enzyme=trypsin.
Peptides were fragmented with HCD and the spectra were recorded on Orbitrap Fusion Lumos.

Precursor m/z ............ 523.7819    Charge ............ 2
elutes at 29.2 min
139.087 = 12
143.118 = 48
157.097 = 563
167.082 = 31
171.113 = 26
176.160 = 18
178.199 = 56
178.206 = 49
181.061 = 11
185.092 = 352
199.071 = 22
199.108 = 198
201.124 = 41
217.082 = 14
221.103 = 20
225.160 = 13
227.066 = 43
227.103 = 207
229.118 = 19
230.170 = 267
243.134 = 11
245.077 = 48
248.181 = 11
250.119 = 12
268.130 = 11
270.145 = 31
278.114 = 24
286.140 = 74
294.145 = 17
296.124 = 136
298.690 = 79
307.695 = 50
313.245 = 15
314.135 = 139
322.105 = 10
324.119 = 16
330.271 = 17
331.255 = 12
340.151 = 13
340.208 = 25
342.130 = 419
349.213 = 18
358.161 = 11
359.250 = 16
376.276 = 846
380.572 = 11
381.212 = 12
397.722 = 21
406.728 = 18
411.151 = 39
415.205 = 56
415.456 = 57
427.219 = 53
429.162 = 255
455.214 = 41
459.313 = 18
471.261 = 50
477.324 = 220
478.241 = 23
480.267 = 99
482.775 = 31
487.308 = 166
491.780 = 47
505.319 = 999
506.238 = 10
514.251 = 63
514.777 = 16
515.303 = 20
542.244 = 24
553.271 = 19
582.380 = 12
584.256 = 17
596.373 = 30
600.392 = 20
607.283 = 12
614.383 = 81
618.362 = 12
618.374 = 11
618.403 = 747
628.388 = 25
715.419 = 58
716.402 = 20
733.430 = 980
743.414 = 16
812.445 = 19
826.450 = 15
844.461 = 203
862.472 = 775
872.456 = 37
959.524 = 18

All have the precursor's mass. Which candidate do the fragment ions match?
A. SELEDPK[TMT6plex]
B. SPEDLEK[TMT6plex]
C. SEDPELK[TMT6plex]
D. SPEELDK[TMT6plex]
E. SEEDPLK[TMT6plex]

Which one? B, SPEDLEK[TMT6plex].

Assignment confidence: 0.99
Annotation:
| m/z | ion |
|---|---|
| 376.28 | y(1) |
| 505.32 | y(2) |
| 618.40 | y(3) |
| 733.43 | y(4) |
| 862.47 | y(5) |
| 959.52 | y(6) |
| 480.27 | y(6)²⁺ |
| 185.09 | b(2) |
| 314.14 | b(3) |
| 429.16 | b(4) |
| 542.24 | b(5) |
| 359.25 | y(1)-NH3 |
| 487.31 | y(2)-H2O |
| 600.39 | y(3)-H2O |
| 715.42 | y(4)-H2O |
| 716.40 | y(4)-NH3 |
| 844.46 | y(5)-H2O |
| 471.26 | y(6)-H2O²⁺ |
| 167.08 | b(2)-H2O |
| 296.12 | b(3)-H2O |
| 411.15 | b(4)-H2O |
| 157.10 | a(2) |
| 286.14 | a(3) |
| 514.25 | a(5) |
| 514.78 | precursor-H2O²⁺ |
| 199.11 | int PE-CO |
| 201.12 | int DL-CO |
| 217.08 | int ED-CO |
| 227.07 | int ED-H2O |
| 227.10 | int PE |
| 229.12 | int DL |
| 243.13 | int LE |
| 245.08 | int ED |
| 324.12 | int PED-H2O |
| 340.15 | int EDL-H2O |
| 342.13 | int PED |
| 358.16 | int EDL |
| 455.21 | int PEDL |
| 584.26 | int PEDLE |
| 230.17 | whole tag |